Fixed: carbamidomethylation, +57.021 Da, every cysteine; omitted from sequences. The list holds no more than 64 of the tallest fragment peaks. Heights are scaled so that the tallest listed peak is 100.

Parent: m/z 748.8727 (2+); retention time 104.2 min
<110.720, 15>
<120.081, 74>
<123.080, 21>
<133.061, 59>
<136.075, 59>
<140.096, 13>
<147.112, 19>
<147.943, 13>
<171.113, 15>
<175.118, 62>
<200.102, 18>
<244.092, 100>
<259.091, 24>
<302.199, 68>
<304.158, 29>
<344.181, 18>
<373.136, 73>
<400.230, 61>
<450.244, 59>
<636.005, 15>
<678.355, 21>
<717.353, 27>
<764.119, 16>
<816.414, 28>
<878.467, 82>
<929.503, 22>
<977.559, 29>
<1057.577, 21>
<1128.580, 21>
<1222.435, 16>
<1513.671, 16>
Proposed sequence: DQEFVSIIDQFR, probability 0.99
Mods: none; Elemental formula: C67H101N17O22; Calculated monoisotopic mass: 1495.7307 Da; Bond coverage: 6 of 11; Protein match: Uncharacterized protein (PTTT1_LOCUS6283, A0A8J9X0Y9); Protein positions: 74-85; Protein's organism: Phaeodactylum tricornutum; Neutral mass: 1495.731 Da
Explained peaks:
244.092	b(2)
878.467	y(7)
120.081	immonium F
373.136	b(3)
175.118	y(1)
450.244	y(3)
678.355	y(5)

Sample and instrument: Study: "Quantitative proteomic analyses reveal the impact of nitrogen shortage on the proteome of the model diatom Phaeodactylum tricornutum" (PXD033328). In terms of species, the sample is from Phaeodactylum tricornutum. Experimental condition: strain: Pt1 CCMP2561; material: cells; time: 7 days. For digestion, trypsin was used. Spectra from Q Exactive HF, fragmentation method HCD.